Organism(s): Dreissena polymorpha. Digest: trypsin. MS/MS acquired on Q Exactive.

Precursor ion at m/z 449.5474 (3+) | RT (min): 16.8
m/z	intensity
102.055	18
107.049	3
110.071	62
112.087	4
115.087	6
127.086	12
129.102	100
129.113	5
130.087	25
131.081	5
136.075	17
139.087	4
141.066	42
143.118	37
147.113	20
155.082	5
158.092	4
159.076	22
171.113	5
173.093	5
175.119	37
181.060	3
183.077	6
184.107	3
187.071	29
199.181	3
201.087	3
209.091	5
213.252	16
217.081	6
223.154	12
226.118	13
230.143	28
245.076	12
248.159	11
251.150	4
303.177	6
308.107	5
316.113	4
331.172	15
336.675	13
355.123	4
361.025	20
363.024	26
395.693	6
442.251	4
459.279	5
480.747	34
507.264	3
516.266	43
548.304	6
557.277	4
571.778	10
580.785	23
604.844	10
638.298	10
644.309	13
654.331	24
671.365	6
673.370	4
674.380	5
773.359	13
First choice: ADEAGLESDRQR
Reliability: firm
Molecular formula: C52H87N19O23
Calculated monoisotopic mass: 1345.6222 Da
Intensity explained: 37%
Organism: Dreissena polymorpha
Precursor neutral mass: 1345.620 Da
Residues the ladder does not order: G5-L6, S8-D9
Assignments:
516.266 → y9 2+
175.119 → y1
480.747 → y8 2+
187.071 → b2
230.143 → y3 2+
580.785 → y10 2+
159.076 → a2
102.055 → imm. E
331.172 → y5 2+
644.309 → y5-NH3
773.359 → y6-NH3
638.298 → y11 2+
571.778 → y10-H2O 2+
395.693 → y6 2+
303.177 → y2
129.113 → imm. R
459.279 → y3
112.087 → imm. R-NH3
442.251 → y3-NH3
316.113 → b3
158.092 → y1-NH3
557.277 → y4-NH3
507.264 → y9-H2O 2+